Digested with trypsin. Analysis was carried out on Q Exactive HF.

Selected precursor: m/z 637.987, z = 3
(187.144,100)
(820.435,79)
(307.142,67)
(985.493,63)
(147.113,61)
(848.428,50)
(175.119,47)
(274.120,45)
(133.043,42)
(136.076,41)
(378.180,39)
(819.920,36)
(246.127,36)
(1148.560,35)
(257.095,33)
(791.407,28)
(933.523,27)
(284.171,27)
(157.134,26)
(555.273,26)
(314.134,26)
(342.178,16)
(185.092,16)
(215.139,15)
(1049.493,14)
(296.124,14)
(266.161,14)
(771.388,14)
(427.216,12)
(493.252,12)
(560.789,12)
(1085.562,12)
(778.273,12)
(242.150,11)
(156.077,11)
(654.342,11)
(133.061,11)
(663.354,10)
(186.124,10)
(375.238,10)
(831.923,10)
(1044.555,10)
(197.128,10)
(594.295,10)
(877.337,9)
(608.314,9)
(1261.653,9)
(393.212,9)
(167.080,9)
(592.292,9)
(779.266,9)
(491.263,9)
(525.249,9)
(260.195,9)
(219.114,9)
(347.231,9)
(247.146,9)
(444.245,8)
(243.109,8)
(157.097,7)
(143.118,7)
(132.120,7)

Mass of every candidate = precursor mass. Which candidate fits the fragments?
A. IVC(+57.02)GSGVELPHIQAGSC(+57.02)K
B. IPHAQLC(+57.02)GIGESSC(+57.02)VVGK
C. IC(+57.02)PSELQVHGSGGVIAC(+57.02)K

Chosen: C (IC(+57.02)PSELQVHGSGGVIAC(+57.02)K). The matched b and y ions number 2 for A, 1 for B and 12 for C.

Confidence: 99%
Peak labels:
133.04: imm(C(cam))
147.11: y1
246.13: a2
274.12: b2
296.12: int(PSE-18)
307.14: y2
314.13: int(PSE)
378.18: y3
427.22: int(PSEL)
491.26: y4
493.25: y10^2+
555.27: int(PSELQ)
654.34: y13-18^2+
663.35: y13^2+
771.39: y15^2+
791.41: y8
819.92: y16^2+
848.43: y9
985.49: y10
Further peaks fit a co-eluting peptide: VNQIGSVTESIK, charge 2, m/z 637.85; its peaks: y2 260.20, b3 342.18, y3 347.23, y8 820.44, y9 933.52